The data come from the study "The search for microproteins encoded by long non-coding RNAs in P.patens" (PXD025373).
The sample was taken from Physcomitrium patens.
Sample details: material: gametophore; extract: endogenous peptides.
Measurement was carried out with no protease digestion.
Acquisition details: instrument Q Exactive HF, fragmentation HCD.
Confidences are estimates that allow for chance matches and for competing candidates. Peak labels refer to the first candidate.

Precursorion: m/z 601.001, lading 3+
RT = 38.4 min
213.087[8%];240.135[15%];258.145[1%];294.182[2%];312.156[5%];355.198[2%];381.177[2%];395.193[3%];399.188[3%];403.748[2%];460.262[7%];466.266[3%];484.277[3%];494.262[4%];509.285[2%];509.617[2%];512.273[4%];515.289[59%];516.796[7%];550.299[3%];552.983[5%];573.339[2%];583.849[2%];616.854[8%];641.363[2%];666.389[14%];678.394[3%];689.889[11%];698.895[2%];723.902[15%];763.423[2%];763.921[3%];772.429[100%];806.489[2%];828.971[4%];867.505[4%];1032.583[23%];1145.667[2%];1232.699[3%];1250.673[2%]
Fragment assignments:
294.182 y2
240.135 y4(2+)
550.299 y5
678.394 y6
806.489 y7
403.748 y7(2+)
1032.583 y9
516.796 y9(2+)
1145.667 y10
573.339 y10(2+)
1232.699 y11
616.854 y11(2+)
666.389 y12(2+)
723.902 y13(2+)
772.429 y14(2+)
515.289 y14(3+)
828.971 y15(2+)
552.983 y15(3+)
258.145 b3
355.198 b4
763.423 y14-18(2+)
763.921 y14-17(2+)
213.087 PD internal
312.156 PDV internal
399.188 PDVS internal
512.273 PDVSL internal
Putative IDs:
- GSLPDVSLPEKKAGQKF (prob. 0.99)
Chemical formula: C81H133N21O25 | Monoisotopic mass: 1799.9781 Da | Share of listed intensity explained: 86% | Backbone bonds with an ion: 12 of 16 | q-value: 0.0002 | Protein: Uncharacterized protein (LOC112272658, A0A2K1IX92) | Protein positions: 262-278 | Protein's organism: Physcomitrium patens | Measured neutral mass: 1799.981 Da